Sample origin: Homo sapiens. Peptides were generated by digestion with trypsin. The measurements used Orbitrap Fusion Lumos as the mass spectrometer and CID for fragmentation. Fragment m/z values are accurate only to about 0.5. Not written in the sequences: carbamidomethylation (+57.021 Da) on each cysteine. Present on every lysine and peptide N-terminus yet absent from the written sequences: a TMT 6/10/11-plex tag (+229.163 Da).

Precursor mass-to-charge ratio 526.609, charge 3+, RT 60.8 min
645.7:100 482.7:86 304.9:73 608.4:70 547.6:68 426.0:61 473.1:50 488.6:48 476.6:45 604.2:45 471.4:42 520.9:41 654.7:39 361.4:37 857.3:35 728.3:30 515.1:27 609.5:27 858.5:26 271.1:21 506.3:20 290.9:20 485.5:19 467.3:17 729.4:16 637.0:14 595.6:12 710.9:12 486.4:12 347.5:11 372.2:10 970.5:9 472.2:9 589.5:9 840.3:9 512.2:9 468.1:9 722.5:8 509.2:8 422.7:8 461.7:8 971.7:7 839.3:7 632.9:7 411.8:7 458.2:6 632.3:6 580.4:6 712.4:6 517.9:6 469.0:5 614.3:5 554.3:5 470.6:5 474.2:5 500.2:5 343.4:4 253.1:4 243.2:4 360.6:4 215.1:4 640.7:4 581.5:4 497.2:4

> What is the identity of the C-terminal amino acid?
Aspartate, symbol D.

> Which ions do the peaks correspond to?
y4++ (243.2); y2-H2O+ (253.1); y2+ (271.1); b3++ (304.9); b1+ (343.4); b4++ (361.4); y3+ (372.2); b5++ (426.0); y4-H2O+ (467.3); b2+ (471.4); b2+ isotope (472.2); b6++ (482.7); prec-H2O+++ (520.9); b7++ (547.6); y9++ (554.3); a3+ (580.4); b8++ (604.2); b3+ (608.4); b3+ isotope (609.5); y5+ (614.3); b9++ (654.7); y6+ (728.3); y6+ isotope (729.4); y7-H2O+ (839.3); y7+ (857.3); y8+ (970.5)

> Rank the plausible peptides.
LQHLENELTHD
Est. probability: 99%

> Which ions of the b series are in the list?
b1, b2, b3, b4, b5, b6, b7, b8 and b9.